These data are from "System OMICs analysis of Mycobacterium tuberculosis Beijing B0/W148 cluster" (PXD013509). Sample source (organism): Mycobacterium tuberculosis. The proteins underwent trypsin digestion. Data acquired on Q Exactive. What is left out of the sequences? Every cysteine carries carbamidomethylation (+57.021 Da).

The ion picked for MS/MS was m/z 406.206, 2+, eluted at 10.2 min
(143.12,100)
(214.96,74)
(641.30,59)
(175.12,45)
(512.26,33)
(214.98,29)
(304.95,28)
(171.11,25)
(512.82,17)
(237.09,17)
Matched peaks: [(175.12, "y1"), (512.26, "y4"), (641.30, "y5"), (171.11, "b2"), (143.12, "a2")]
Putative peptide: AVEAHER 95%
Modifications: none
Elemental formula: C33H54N12O12
Explained intensity: 61%
Cleavages seen: 3 of 6
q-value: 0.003
From protein: Probable cysteine desulfurase (csd, P9WQ69)
Protein positions: 307-313
Neutral mass: 810.397 Da